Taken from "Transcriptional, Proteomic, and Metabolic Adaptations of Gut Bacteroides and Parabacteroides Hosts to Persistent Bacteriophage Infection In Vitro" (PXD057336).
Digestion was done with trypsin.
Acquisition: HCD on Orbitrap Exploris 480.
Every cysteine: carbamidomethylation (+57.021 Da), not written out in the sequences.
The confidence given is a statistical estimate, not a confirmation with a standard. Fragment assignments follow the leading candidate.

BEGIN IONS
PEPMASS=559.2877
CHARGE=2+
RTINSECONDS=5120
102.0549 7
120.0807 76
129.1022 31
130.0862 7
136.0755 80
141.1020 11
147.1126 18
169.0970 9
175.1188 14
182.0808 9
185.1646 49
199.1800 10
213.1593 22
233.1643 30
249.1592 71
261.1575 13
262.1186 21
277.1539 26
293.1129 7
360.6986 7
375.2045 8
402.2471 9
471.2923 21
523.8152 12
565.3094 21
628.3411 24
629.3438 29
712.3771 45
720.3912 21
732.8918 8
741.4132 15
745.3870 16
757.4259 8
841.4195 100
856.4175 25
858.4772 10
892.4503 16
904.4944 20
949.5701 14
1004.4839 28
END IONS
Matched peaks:
| m/z | ion |
|---|---|
| 175.1188 | y1 |
| 402.2471 | y3 |
| 565.3094 | y4 |
| 712.3771 | y5 |
| 841.4195 | y6 |
| 1004.4839 | y7 |
| 277.1539 | b2 |
| 249.1592 | a2 |
| 293.1129 | internal YE |
| 102.0549 | imm. E |
| 120.0807 | imm. F |
| 136.0755 | imm. Y |
Rank 1: LYEFYQVR - 95%
Mods: none
Chemical formula: C54H76N12O14
Theoretical neutral mass: 1116.5604 Da
Precursor mass error: +0.4 ppm
Intensity explained: 50%
Cleavages seen: 6 of 7
Precursor neutral mass: 1116.561 Da